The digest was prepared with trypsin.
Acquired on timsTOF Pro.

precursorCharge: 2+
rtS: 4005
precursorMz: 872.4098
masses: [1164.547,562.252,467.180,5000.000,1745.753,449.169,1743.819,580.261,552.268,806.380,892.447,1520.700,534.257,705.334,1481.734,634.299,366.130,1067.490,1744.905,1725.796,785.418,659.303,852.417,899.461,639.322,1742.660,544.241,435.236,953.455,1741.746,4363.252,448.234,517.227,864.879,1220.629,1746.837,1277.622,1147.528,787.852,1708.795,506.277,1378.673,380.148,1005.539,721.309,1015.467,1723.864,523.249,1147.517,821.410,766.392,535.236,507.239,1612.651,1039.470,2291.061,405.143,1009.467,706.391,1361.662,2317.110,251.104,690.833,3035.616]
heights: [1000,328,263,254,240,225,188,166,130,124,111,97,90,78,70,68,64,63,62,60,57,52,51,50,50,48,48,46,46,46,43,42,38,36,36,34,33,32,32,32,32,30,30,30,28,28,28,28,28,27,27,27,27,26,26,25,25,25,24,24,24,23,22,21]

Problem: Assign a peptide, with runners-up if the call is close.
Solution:
* SYDTLPNFTAADC[+57.0215]LR | 0.99

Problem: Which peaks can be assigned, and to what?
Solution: 448.234 = y3 | 634.299 = y5 | 705.334 = y6 | 806.380 = y7 | 953.455 = y8 | 1067.490 = y9 | 534.257 = y9 2+ | 1164.547 = y10 | 1277.622 = y11 | 639.322 = y11 2+ | 1378.673 = y12 | 251.104 = b2 | 366.130 = b3 | 467.180 = b4 | 580.261 = b5 | 1039.470 = b9 | 1147.517 = y10-NH3 | 1361.662 = y12-NH3 | 449.169 = b4-H2O | 562.252 = b5-H2O | 659.303 = b6-H2O | 552.268 = a5 | 380.148 = int YDT
Another precursor seems to contribute: VYFNSQIADSIAPYR (2+, m/z 872.44): 435.236 = y3 | 706.391 = y6 | 821.410 = y7 | 892.447 = y8 | 1005.539 = y9 | 1220.629 = y11 | 1481.734 = y13